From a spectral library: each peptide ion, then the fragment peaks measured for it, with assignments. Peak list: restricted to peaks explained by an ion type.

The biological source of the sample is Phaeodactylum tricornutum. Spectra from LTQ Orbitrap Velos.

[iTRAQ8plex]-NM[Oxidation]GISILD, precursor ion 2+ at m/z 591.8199
```
173.128 : 8 <int IS-CO>
183.113 : 3 <int IS-H2O>
199.180 : 3 <int IL-CO>
201.123 : 6 <int IS>
227.176 : 4 <int IL>
247.129 : 51 <y2>
314.207 : 3 <int ISI>
360.213 : 3 <y3>
419.253 : 4 <b1>
566.288 : 9 <b2>
623.310 : 20 <b3>
672.396 : 3 <b4-CH4SO>
708.398 : 6 <a4>
736.394 : 36 <b4>
759.427 : 4 <b5-CH4SO>
805.415 : 56 <b5-H2O>
823.426 : 61 <b5>
872.512 : 7 <b6-CH4SO>
908.515 : 10 <a6>
918.499 : 25 <b6-H2O>
936.509 : 100 <b6>
```
Match probability: 0.99

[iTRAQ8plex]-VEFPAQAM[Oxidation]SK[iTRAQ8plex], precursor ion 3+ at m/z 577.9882
```
141.102 : 13 <int PA-CO>
169.097 : 12 <int PA>
297.155 : 24 <int PAQ>
305.210 : 17 <whole tag>
404.279 : 25 <b1>
451.314 : 25 <y1>
520.330 : 7 <y2-H2O>
533.321 : 67 <b2>
538.347 : 40 <y2>
621.383 : 14 <y3-CH4SO>
652.392 : 17 <a3>
680.388 : 100 <b3>
685.381 : 14 <y3>
692.420 : 12 <y4-CH4SO>
756.420 : 16 <y4>
820.489 : 7 <a5>
848.477 : 31 <b5>
849.469 : 10 <b5 isotope>
976.533 : 11 <b6>
```
Match probability: 0.99

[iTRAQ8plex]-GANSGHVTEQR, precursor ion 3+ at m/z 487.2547
```
110.071 : 100 <imm H>
175.118 : 23 <y1>
286.149 : 8 <y2-NH3>
303.176 : 35 <y2>
305.209 : 11 <whole tag>
362.229 : 14 <b1>
385.201 : 11 <y6^2+>
414.714 : 25 <b6^2+>
433.263 : 19 <b2>
481.580 : 6 <precursor-NH3^3+>
533.266 : 60 <y4>
547.311 : 14 <b3>
632.334 : 68 <y5>
673.362 : 7 <b5-H2O>
691.361 : 56 <b5>
769.399 : 11 <y6>
826.404 : 8 <y7>
913.451 : 7 <y8>
```
Match probability: 0.99

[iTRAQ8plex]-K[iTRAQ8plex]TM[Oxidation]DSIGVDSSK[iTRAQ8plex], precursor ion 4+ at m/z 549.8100
```
129.102 : 12 <int GV-CO>
157.097 : 27 <int GV>
269.680 : 11 <y2^2+>
369.254 : 11 <b1^2+>
451.315 : 68 <y1>
538.347 : 35 <y2>
585.323 : 22 <b5-H2O^2+>
594.329 : 61 <b5^2+>
625.378 : 23 <y3>
641.863 : 11 <b6-H2O^2+>
650.872 : 31 <b6^2+>
679.381 : 100 <b7^2+>
722.400 : 14 <y4-H2O>
728.912 : 16 <b8^2+>
740.406 : 19 <y4>
786.429 : 25 <b9^2+>
820.940 : 11 <b10-H2O^2+>
```
Match probability: 0.99

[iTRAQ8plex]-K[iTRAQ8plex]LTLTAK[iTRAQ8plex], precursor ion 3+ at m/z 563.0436
```
305.214 : 25 <whole tag>
369.259 : 100 <b1^2+>
425.799 : 63 <b2^2+>
451.314 : 97 <y1>
467.317 : 45 <b3-H2O^2+>
476.321 : 55 <b3^2+>
522.353 : 47 <y2>
532.865 : 47 <b4^2+>
583.389 : 32 <b5^2+>
623.399 : 69 <y3>
736.483 : 53 <y4>
837.532 : 31 <y5>
950.614 : 49 <y6>
```
Match probability: 0.99

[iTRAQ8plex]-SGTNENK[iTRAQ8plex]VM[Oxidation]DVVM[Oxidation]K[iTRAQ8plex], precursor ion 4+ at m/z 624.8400
```
263.069 : 33 <int M[Oxidation]D>
305.215 : 15 <whole tag>
317.213 : 10 <y3-CH4SO^2+>
349.213 : 17 <y3^2+>
362.138 : 32 <int VM[Oxidation]D>
447.250 : 29 <y5-H2O^2+>
451.315 : 59 <y1>
534.352 : 46 <y2-CH4SO>
550.312 : 14 <b3>
598.350 : 68 <y2>
633.422 : 26 <y3-CH4SO>
661.362 : 11 <b7-H2O^2+>
661.862 : 19 <b7-NH3^2+>
664.352 : 23 <b4>
670.372 : 100 <b7^2+>
697.420 : 55 <y3>
719.907 : 46 <b8^2+>
793.390 : 21 <b5>
841.931 : 10 <b10-H2O^2+>
842.424 : 11 <b10-NH3^2+>
850.939 : 64 <b10^2+>
900.472 : 24 <b11^2+>
911.514 : 10 <y5>
```
Match probability: 0.99